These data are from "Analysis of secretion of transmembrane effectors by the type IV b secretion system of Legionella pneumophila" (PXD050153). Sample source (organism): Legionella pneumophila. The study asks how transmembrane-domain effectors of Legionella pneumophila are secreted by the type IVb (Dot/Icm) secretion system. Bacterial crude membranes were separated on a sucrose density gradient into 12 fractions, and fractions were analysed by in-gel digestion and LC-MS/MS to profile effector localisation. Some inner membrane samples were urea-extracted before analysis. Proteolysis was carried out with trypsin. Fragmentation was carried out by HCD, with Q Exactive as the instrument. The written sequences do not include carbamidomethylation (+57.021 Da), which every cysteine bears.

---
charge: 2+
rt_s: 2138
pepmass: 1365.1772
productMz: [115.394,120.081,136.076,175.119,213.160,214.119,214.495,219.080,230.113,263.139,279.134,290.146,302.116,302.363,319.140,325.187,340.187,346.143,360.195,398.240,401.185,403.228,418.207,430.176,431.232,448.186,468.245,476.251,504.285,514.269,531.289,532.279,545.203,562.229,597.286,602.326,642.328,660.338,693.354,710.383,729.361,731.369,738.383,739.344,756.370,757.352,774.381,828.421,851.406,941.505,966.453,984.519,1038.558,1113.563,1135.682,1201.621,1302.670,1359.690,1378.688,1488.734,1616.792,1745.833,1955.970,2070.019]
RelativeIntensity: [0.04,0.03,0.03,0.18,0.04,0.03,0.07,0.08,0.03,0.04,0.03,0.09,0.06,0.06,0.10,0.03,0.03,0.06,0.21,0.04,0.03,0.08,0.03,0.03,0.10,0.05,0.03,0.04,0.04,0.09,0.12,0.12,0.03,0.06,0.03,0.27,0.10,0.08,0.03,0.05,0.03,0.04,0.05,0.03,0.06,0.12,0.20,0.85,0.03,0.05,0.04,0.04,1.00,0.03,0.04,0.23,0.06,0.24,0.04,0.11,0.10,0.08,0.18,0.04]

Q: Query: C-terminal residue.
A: Arginine, i.e. R.

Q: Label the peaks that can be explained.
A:
175.119 → y1
290.146 → y2
403.228 → y3
531.289 → y4
602.326 → y5
731.369 → y6
828.421 → y7
941.505 → y8
1038.558 → y9
1201.621 → y10
1302.670 → y11
1359.690 → y12
1488.734 → y13
1616.792 → y14
1745.833 → y15
1955.970 → y17
2070.019 → y18
213.160 → b2
360.195 → b3
431.232 → b4
532.279 → b5
660.338 → b6
774.381 → b7
984.519 → b9
1113.563 → b10
514.269 → b5-18
642.328 → b6-18
710.383 → b7-64
756.370 → b7-18
757.352 → b7-17
504.285 → a5
219.080 → int. M[Oxidation]A
230.113 → int. TQ
325.187 → int. NPI
340.187 → int. PIE
448.186 → int. M[Oxidation]ATQ
468.245 → int. PIEQ
597.286 → int. PIEQE
136.076 → Imm-Y

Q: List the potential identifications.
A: LVM[Oxidation]ATQNPIEQEGTYPLPEAQLDR (very high, 99%)

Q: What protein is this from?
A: MoxR family ATPase (NCTC12000_03057, A0A129LE40), residues 150 to 173 (other genes whose proteins hold it: 4).

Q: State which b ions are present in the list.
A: b2, b3, b4, b5, b6, b7, b9 and b10.